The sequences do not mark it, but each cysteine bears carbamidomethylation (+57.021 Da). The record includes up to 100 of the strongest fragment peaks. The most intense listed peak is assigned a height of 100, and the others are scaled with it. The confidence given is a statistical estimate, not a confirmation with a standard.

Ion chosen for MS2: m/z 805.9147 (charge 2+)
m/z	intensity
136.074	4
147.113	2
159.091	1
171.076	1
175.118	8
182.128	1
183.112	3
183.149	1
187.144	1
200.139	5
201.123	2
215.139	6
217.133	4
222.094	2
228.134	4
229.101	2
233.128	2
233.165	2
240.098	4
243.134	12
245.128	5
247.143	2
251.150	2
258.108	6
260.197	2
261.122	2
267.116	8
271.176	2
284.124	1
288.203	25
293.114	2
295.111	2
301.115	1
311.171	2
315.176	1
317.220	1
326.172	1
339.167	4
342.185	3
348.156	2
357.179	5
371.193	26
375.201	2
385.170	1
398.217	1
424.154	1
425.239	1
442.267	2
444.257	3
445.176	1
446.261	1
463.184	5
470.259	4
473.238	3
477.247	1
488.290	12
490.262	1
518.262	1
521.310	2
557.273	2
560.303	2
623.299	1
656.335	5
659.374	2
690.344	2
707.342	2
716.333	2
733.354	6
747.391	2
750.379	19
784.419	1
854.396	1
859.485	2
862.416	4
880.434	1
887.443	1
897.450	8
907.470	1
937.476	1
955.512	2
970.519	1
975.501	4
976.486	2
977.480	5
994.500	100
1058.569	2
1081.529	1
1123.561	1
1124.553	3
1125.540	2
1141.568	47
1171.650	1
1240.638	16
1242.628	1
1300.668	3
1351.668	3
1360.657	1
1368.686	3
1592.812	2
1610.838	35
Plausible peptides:
1. IEQVFPFPYSDLR (0.99)
Elemental formula: C77H111N17O21
Monoisotopic mass: 1609.8140 Da
Precursor mass error: +0.5 ppm
Intensity explained: 69%
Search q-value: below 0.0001
Neutral mass: 1609.815 Da
Peak identities:
mz,ion
175.118,y1
288.203,y2
490.262,y4
750.379,y6
897.450,y7
994.500,y8
1141.568,y9
1240.638,y10
1368.686,y11
243.134,b2
371.193,b3
470.259,b4
271.176,y2-NH3
473.238,y4-NH3
733.354,y6-NH3
976.486,y8-H2O
977.480,y8-NH3
1123.561,y9-H2O
1351.668,y11-NH3
215.139,a2
442.267,a4
200.139,int QV-CO
217.133,int FP-CO
228.134,int QV
233.128,int PY-CO
240.098,int EQ-H2O
245.128,int FP
247.143,int VF
258.108,int EQ
261.122,int PY
339.167,int EQV-H2O
348.156,int PYS
357.179,int EQV
375.201,int QVF
463.184,int PYSD
136.074,immonium Y

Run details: Enzyme: trypsin. Tandem mass spectra were obtained on Orbitrap Fusion Lumos.